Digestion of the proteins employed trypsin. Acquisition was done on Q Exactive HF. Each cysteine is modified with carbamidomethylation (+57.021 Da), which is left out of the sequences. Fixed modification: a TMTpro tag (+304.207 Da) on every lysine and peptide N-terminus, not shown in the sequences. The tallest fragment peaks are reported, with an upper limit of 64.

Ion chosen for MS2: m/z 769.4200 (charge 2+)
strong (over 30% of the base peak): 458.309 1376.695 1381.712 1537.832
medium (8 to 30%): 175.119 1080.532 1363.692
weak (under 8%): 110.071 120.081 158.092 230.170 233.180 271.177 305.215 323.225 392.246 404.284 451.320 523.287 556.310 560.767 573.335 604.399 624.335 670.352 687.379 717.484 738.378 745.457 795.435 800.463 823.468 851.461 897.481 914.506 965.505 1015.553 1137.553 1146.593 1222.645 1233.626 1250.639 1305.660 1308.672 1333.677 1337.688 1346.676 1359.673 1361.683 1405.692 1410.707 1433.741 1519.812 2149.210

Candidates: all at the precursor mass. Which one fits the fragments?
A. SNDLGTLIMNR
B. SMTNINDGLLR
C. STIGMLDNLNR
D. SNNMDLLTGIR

Choose B, SMTNINDGLLR.

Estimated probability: 99%
What each peak is:
y1: 175.12
y4: 458.31
y5: 573.34
y6: 687.38
y7: 800.46
y8: 914.51
y9: 1015.55
y10: 1146.59
b1: 392.25
b2: 523.29
b3: 624.34
b4: 738.38
b5: 851.46
b6: 965.51
b7: 1080.53
b8: 1137.55
b9: 1250.64
y1-NH3: 158.09
y2-NH3: 271.18
y5-NH3: 556.31
y6-NH3: 670.35
y8-NH3: 897.48
a5: 823.47
a9: 1222.65
prec: 1537.83
whole tag: 305.22